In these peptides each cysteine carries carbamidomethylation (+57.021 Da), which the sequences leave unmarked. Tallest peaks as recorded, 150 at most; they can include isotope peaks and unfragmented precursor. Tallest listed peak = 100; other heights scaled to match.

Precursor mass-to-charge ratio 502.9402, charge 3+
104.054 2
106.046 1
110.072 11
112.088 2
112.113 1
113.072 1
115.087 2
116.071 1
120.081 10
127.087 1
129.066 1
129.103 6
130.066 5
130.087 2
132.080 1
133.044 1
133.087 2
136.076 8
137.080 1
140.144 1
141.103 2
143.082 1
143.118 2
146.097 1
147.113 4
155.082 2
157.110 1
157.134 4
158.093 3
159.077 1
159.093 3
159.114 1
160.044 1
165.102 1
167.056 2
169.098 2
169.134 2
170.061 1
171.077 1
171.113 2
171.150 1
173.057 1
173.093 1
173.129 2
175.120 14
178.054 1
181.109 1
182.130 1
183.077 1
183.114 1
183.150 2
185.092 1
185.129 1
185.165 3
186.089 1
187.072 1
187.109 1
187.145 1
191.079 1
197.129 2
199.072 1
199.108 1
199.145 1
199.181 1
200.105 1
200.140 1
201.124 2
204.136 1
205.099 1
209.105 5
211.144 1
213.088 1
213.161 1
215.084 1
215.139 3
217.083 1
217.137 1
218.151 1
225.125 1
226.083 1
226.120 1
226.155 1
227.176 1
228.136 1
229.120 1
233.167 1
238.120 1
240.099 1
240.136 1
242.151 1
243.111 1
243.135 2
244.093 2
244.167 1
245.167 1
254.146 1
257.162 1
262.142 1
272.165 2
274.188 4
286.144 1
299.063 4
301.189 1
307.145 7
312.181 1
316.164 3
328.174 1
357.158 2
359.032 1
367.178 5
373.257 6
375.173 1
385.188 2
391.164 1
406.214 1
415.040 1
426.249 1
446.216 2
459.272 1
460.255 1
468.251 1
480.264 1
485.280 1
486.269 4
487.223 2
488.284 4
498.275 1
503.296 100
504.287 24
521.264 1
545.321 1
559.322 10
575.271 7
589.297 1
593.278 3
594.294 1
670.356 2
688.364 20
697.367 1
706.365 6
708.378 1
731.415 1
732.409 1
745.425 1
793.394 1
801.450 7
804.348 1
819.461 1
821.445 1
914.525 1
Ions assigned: 110.072 immonium H; 112.088 immonium R-NH3; 141.103 int AP-CO; 157.110 y1-H2O; 158.093 y1-NH3; 159.077 int AD-CO; 159.093 immonium W; 169.098 int AP; 171.150 int VV-CO; 175.120 y1; 181.109 a2; 187.072 int AD; 187.145 int TL-CO; 197.129 int TL-H2O; 199.145 int VV; 199.181 int LI-CO; 209.105 b2; 215.139 int TL; 225.125 int IE-H2O; 227.176 int LI; 243.135 int IE; 257.162 y2-NH3; 274.188 y2; 367.178 int PWT-H2O; 373.257 y3; 385.188 int PWT; 488.284 y4; 498.275 int PWTL; 559.322 y5; 575.271 b5-H2O; 670.356 y6-H2O; 688.364 y6; 706.365 b6; 801.450 y7; 819.461 b7; 914.525 y8
Possible identities:
- HAPWTLIEADVVR: 99%
PTMs: none; Calculated mass: 1505.7991 Da; Matched intensity: 32%; Cleavages seen: 9 of 12; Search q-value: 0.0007; Source protein: Cysteine protease YraA (yraA1, A0ABY3YVX8); Organism: Streptomyces rimosus; Order taken from the database: H1-A2, P3-T5

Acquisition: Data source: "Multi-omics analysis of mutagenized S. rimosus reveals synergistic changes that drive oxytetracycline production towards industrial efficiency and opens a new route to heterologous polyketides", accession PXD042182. This sample is of Streptomyces rimosus subsp. rimosus origin. Sample conditions: material: cells. The peptides result from digestion with trypsin. The instrument was Q Exactive HF. Peaks come from MaxQuant's processed lists, in which most multiply charged fragments are given as 1+.